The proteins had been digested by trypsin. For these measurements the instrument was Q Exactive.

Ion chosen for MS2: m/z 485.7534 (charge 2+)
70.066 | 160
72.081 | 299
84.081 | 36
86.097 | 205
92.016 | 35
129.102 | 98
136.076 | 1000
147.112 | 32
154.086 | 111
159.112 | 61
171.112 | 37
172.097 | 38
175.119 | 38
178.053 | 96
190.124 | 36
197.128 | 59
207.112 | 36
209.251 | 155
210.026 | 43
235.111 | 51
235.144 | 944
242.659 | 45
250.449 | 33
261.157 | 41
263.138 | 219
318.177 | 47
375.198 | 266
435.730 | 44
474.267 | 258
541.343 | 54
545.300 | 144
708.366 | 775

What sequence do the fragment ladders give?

From precursor m/z 485.7534 and charge 2+, the neutral mass comes to 969.492 Da.

The y-ion series, read from the C-terminus, with a start of 19.018 (water plus a proton):
y1 147.112: +128.094 = K
y2 261.157: +114.045 = N
y3 318.177: +57.020 = G
y4 375.198: +57.021 = G
y5 474.267: +99.069 = V
y6 545.300: +71.033 = A
y7 708.366: +163.066 = Y
How far from the last y ion to MH+? 262.13 = possibly V + Y (order not shown)

That gives [gap 262.13]YAVGGNK; these steps do not settle the rest.

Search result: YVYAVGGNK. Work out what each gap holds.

262.13 Da is YV, whose residues add up to 262.132.
Peptide mass: 969.492 Da (calculated).

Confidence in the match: 0.99
Assigned peaks: imm Y = 136.076, a2 = 235.144, y7 = 708.366, imm V = 72.081, y4 = 375.198, y5 = 474.267, b2 = 263.138, y6 = 545.300, y1-H2O = 129.102, y3 = 318.177, y2 = 261.157, int. AV = 171.112, imm K-NH3 = 84.081, y1 = 147.112